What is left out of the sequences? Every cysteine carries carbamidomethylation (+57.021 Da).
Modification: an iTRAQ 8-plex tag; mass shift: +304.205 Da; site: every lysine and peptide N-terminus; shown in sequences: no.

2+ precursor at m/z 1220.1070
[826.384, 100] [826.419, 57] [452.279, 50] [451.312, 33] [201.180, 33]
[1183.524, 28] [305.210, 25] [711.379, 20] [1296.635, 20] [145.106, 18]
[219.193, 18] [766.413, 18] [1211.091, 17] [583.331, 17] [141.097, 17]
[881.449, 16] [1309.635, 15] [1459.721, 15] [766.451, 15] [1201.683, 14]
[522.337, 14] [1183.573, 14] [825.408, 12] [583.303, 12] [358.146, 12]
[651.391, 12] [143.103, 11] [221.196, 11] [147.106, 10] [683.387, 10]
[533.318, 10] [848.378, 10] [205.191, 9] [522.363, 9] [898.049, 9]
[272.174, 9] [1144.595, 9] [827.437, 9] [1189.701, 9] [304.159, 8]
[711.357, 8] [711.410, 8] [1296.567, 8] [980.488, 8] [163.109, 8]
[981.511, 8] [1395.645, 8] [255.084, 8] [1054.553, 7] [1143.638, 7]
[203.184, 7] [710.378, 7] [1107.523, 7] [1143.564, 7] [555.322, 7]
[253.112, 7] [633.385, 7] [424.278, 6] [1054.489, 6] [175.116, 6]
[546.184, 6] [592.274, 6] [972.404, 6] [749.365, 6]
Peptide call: FMQDPMEIYVDDEAK
Match probability: 0.99
Calculated monoisotopic mass: 2438.1959 Da
Mass error: +1.5 ppm
Share of listed intensity explained: 39%
Precursor neutral mass: 2438.199 Da
Annotation: y(1) 451.31, y(2) 522.36, y(3) 651.39, y(4) 766.41, y(5) 881.45, y(7) 1143.56, b(1) 452.28, b(2) 583.33, b(3) 711.38, b(4) 826.42, b(6) 1054.49, b(7) 1183.52, b(8) 1296.64, y(3)-18 633.39, a(1) 424.28, a(2) 555.32, a(3) 683.39, precursor-18^2 1211.09, cleaved tag 305.21

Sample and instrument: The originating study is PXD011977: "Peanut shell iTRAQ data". Source organism: Arachis hypogaea. The sample: run type: fraction series; material: shell; extract: high-pH reversed-phase peptide fraction; itraq channels: mixed treatment conditions. Enzyme: trypsin. Analysis was carried out on TripleTOF 5600.